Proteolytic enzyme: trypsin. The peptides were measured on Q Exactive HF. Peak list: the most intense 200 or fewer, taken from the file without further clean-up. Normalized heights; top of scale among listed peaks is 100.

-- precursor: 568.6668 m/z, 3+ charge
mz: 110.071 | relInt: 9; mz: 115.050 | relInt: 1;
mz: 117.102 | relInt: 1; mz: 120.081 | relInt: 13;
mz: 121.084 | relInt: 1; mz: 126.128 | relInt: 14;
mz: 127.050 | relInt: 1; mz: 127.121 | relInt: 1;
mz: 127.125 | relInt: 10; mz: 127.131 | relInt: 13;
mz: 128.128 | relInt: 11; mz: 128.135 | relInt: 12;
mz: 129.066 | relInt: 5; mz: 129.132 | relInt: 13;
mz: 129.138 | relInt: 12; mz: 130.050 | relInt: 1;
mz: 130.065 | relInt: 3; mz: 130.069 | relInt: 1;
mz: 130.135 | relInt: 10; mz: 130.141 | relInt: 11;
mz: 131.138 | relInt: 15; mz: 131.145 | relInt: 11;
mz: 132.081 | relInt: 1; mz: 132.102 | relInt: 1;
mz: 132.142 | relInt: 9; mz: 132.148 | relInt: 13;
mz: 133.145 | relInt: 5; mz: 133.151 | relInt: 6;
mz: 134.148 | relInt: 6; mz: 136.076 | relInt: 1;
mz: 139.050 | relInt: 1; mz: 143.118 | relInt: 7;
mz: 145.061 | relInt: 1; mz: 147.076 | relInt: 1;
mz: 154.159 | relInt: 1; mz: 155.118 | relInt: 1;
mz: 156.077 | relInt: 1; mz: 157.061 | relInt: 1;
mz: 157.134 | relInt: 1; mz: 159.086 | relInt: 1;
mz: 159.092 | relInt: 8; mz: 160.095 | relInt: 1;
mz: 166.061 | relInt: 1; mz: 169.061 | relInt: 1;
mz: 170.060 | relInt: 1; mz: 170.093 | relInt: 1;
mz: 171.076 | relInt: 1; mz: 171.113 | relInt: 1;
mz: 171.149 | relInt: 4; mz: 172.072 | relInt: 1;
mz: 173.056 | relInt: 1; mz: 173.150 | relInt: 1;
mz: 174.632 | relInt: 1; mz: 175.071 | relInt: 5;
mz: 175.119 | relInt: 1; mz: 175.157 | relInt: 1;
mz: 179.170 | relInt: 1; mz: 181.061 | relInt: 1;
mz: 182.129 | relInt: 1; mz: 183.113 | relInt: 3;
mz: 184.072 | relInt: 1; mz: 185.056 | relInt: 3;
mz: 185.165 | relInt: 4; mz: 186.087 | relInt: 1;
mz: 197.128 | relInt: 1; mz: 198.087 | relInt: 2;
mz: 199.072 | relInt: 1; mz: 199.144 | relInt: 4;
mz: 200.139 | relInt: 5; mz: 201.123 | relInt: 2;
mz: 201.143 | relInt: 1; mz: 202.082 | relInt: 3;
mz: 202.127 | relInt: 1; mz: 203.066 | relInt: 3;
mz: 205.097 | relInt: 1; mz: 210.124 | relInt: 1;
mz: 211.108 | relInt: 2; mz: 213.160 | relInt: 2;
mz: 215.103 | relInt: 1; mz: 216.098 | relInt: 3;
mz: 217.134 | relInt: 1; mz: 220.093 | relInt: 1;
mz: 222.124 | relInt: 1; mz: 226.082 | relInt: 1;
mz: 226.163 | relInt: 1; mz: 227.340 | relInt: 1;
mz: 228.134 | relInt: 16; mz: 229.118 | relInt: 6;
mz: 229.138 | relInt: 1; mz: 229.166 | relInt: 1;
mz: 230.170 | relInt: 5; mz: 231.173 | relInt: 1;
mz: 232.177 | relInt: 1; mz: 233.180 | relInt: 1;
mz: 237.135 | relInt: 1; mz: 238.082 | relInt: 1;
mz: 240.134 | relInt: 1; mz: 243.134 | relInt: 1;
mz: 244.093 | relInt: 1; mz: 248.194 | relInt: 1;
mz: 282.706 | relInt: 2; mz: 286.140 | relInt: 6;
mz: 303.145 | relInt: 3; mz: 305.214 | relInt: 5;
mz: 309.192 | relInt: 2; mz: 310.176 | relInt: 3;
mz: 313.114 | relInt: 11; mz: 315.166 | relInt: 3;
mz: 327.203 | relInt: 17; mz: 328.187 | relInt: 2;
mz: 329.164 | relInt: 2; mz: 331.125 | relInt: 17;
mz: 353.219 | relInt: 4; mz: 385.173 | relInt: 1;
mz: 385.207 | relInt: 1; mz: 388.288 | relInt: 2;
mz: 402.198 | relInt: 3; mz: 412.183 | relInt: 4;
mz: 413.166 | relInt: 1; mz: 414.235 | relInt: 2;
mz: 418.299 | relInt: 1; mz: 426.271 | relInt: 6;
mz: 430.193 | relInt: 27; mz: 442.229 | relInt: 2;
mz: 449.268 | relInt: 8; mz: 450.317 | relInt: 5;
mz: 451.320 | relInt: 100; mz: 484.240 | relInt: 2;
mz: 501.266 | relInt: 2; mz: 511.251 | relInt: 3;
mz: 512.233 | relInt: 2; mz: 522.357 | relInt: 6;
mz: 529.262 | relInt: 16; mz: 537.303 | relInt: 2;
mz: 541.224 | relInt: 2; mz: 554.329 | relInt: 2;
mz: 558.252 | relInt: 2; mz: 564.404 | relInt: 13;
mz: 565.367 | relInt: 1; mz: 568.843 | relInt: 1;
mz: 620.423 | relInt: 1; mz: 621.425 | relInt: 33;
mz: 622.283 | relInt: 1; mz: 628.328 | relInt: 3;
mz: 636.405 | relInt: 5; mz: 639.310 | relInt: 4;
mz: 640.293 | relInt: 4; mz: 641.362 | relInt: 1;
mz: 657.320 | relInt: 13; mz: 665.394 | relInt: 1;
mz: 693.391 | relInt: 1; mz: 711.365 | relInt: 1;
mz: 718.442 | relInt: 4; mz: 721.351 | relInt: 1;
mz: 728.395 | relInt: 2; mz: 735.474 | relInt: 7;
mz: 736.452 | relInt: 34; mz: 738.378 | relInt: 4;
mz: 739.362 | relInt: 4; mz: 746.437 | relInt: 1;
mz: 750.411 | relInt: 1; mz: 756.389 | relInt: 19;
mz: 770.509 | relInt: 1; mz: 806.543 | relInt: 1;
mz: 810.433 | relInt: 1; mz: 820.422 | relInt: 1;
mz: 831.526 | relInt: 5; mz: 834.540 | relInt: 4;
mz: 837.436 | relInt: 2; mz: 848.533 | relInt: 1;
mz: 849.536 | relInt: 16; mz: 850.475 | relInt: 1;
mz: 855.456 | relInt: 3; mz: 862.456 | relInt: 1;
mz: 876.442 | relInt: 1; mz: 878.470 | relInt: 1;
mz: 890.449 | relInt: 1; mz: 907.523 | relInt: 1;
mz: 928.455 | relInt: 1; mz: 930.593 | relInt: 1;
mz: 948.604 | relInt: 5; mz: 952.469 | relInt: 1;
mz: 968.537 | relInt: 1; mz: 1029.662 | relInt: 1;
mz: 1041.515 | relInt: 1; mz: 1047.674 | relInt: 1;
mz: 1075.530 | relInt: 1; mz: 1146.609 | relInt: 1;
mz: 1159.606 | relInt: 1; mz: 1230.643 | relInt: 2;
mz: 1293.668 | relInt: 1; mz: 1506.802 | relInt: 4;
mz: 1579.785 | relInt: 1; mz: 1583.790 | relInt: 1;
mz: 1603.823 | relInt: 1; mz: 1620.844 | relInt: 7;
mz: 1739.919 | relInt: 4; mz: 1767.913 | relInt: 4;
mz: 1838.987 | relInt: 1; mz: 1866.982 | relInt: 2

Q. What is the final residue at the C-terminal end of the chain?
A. K, that is, lysine.

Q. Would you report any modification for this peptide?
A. Yes, this peptide carries a TMTpro tag on K13.

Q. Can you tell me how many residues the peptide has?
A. Its length is 13 residues.

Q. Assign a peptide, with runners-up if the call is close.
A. DSQVVQVVLDGLK[+304.2071]
Posterior probability: 0.99

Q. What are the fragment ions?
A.
126.128	reporter ion
127.121	reporter ion
127.125	reporter ion
127.131	reporter ion
128.128	reporter ion
128.135	reporter ion
129.132	reporter ion
129.138	reporter ion
130.135	reporter ion
130.141	reporter ion
131.138	reporter ion
131.145	reporter ion
132.142	reporter ion
132.148	reporter ion
133.145	reporter ion
133.151	reporter ion
134.148	reporter ion
143.118	int. GL-CO
145.061	int. DG-CO
171.113	int. GL
171.149	int. VV-CO
173.056	int. DG
175.071	a2
185.056	b2-H2O
185.165	int. VL-CO
198.087	int. SQ-H2O
199.144	int. VV
200.139	int. QV-CO
201.123	int. LD-CO
201.143	int. QV-CO iso1
202.127	int. LD-CO iso1
203.066	b2
213.160	int. VL
216.098	int. SQ
226.163	y1++
228.134	int. QV
229.118	int. LD
229.138	int. QV iso1
282.706	y2++
286.140	int. LDG
305.214	cleaved tag
313.114	b3-H2O
315.166	int. SQV
327.203	int. QVV
328.187	int. VLD
331.125	b3
385.207	int. VLDG
402.198	a4
412.183	b4-H2O
413.166	b4-NH3
414.235	int. SQVV
426.271	int. VVQV
430.193	b4
451.320	y1
501.266	a5
511.251	b5-H2O
512.233	b5-NH3
529.262	b5
564.404	y2
621.425	y3
639.310	b6-H2O
640.293	b6-NH3
657.320	b6
718.442	y4-H2O
728.395	a7
736.452	y4
738.378	b7-H2O
739.362	b7-NH3
756.389	b7
831.526	y5-H2O
849.536	y5
855.456	b8
930.593	y6-H2O
948.604	y6
968.537	b9
1029.662	y7-H2O
1047.674	y7

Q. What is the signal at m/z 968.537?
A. The annotation at m/z 968.537 is b9, which stands for the first 9 residues (DSQVVQVVL), charge 1+.

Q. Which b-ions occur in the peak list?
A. b2, b3, b4, b5, b6, b7, b8 and b9.